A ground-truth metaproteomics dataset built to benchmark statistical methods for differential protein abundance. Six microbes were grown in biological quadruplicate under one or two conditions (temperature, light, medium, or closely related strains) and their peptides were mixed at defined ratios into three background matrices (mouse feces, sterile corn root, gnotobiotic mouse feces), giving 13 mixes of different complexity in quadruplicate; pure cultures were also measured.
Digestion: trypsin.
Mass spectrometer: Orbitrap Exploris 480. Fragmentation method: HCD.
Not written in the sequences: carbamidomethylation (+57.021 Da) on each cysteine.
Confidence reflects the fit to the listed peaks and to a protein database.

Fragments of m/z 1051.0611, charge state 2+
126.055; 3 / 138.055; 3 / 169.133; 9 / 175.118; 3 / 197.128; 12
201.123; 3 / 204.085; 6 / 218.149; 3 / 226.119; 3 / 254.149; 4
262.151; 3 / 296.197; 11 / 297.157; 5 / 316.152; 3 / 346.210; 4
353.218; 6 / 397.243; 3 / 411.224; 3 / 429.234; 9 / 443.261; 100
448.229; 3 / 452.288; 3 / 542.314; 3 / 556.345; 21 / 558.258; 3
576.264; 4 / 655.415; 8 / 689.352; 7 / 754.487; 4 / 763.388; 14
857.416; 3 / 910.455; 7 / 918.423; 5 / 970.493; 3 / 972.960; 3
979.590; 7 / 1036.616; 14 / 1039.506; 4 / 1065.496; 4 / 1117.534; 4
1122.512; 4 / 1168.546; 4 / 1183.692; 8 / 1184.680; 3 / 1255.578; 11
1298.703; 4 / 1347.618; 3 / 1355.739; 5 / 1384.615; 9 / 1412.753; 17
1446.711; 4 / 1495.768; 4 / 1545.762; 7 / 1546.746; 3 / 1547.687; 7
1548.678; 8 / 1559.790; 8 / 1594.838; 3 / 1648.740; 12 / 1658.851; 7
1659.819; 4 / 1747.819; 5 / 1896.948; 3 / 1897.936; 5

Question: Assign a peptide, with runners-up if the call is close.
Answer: ISLDLM[+15.9949]GGDFGPQVVIPGAAK (90%)

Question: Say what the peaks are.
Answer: 201.123 b2+ | 218.149 y2+ | 226.119 int PQ | 296.197 b3-H2O+ | 297.157 int PGAA | 316.152 int SLD | 346.210 y4+ | 411.224 b4-H2O+ | 429.234 b4+ | 443.261 y5+ | 542.314 b5+ | 556.345 y6+ | 655.415 y7+ | 689.352 b6+ | 754.487 y8+ | 918.423 b9+ | 979.590 y10+ | 1036.616 y11+ | 1065.496 b10+ | 1122.512 b11+ | 1183.692 y12+ | 1298.703 y13+ | 1347.618 b13+ | 1355.739 y14+ | 1412.753 y15+ | 1446.711 b14+ | 1545.762 b15+ | 1559.790 y16+ | 1594.838 b16-CH4SO+ | 1658.851 b16+
Likely co-fragmented peptide: GVPVVTYESEEFPAFWSR [z=2] - 175.118 y1+ | 254.149 b3+ | 262.151 y2+ | 353.218 b4+ | 448.229 y3+ | 452.288 b5+ | 763.388 y6+ | 910.455 y7+ | 1039.506 y8+ | 1168.546 y9+ | 1255.578 y10+ | 1384.615 y11+ | 1547.687 y12+